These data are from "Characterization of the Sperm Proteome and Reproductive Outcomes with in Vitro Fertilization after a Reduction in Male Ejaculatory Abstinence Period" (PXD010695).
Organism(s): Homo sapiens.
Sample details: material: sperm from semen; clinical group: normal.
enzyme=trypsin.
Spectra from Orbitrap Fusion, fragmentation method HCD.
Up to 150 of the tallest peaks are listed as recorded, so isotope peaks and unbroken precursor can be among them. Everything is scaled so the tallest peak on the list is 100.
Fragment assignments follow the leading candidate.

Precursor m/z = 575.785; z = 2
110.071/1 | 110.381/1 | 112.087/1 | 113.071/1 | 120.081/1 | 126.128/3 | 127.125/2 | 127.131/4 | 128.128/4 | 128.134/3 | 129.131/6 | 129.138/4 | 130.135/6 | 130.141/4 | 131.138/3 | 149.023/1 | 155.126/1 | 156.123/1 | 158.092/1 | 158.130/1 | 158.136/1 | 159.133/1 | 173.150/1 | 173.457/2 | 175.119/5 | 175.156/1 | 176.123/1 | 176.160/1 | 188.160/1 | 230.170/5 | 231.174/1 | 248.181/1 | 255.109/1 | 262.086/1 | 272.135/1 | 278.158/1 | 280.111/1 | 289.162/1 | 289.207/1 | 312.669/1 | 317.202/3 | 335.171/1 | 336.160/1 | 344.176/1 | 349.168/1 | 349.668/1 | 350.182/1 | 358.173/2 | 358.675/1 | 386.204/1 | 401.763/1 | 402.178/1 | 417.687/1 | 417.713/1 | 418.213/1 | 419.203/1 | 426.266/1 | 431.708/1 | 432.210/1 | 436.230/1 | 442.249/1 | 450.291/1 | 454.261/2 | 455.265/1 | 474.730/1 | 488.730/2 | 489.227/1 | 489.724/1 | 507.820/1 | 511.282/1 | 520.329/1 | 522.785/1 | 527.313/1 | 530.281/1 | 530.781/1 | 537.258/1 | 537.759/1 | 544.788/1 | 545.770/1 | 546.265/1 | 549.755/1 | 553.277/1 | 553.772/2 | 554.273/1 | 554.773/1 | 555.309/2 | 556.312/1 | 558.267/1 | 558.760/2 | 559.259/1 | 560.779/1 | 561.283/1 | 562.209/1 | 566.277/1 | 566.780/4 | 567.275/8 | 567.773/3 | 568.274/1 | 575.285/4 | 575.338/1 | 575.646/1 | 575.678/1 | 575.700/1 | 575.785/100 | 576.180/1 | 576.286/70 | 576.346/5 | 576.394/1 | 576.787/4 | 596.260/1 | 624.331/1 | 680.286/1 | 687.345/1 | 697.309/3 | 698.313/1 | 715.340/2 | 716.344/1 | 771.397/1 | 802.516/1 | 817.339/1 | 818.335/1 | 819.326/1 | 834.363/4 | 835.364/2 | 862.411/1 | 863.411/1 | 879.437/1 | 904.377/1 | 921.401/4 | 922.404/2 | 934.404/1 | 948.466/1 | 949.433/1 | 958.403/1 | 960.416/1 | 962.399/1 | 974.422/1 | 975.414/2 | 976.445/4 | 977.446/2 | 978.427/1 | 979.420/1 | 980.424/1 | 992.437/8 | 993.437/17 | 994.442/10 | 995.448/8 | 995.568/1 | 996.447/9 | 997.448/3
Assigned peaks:
precursor++: 575.785
precursor++ isotope: 576.286
precursor-NH3++: 567.275
reporter: 130.135
reporter: 129.131
y1+: 175.119
tag ion: 230.170
reporter: 130.141
precursor-H2O++: 566.780
b6+: 976.445
reporter: 128.128
precursor++ 2nd isotope: 576.787
reporter: 129.138
y6+: 834.363
reporter: 127.131
precursor-NH3++ isotope: 567.773
reporter: 131.138
reporter: 126.128
b1+: 317.202
y5+: 697.309
reporter: 128.134
b6+ isotope: 977.446
b2+: 454.261
reporter: 127.125
b4+: 715.340
b4++: 358.173
b3+: 555.309
y6+ isotope: 835.364
b6++: 488.730
y2-NH3+: 272.135
b5+: 862.411
a1+: 289.207
b6++ isotope: 489.227
y4+: 596.260
a2+: 426.266
R-NH3 immonium: 112.087
H immonium: 110.071
b4-H2O++: 349.168
y1-NH3+: 158.092
a4+: 687.345
F immonium: 120.081
y5+ isotope: 698.313
y6-NH3+: 817.339
b5++: 431.708
b4++ isotope: 358.675
b4+ isotope: 716.344
b5+ isotope: 863.411
y3-NH3+: 419.203
y3+: 436.230
b3+ isotope: 556.312
b5++ isotope: 432.210
b2+ isotope: 455.265
a3+: 527.313
tag ion isotope: 231.174
y2+: 289.162
precursor-NH3++ 2nd isotope: 568.274
b6++ 2nd isotope: 489.724
y1+ isotope: 176.123
y5-NH3+: 680.286
b4-H2O++ isotope: 349.668
y6++: 417.687
y6-NH3+ isotope: 818.335
Interpretation: [+229.1629]-SHTC[+57.0215]FNR
P(correct): 0.99
Formula: C45[13C]4H76N15[15N]O14S
Matched intensity: 71%
Bond coverage: 6 of 6
Measured neutral mass: 1149.555 Da